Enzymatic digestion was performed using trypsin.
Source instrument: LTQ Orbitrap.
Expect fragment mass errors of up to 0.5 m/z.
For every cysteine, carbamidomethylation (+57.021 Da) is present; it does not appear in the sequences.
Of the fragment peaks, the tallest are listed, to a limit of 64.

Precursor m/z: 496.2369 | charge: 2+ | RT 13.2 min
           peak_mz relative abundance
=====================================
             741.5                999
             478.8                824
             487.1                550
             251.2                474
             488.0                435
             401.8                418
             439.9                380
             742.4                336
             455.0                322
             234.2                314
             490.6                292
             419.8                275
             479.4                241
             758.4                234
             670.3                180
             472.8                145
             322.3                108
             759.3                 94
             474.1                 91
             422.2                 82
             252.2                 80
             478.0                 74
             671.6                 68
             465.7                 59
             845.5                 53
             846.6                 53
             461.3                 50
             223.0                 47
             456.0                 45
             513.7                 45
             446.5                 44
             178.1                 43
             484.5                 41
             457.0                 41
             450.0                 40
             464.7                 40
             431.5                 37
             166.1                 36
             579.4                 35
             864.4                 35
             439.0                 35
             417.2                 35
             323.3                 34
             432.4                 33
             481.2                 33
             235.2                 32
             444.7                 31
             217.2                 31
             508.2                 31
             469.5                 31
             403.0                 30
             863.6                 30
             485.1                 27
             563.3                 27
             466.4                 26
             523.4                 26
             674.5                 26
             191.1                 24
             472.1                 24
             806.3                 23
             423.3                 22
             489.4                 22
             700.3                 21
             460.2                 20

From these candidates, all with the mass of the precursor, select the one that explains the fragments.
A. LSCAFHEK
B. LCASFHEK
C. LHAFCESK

Chosen: C (LHAFCESK).

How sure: high
Peak identities:
m/z 217.2: y2-NH3
m/z 234.2: y2
m/z 251.2: b2
m/z 322.3: b3
m/z 439.9: y7^2
m/z 487.1: precursor-H2O^2
m/z 670.3: y5
m/z 741.5: y6
m/z 742.4: y6 M+1
m/z 758.4: b6
m/z 759.3: b6 M+1
m/z 845.5: b7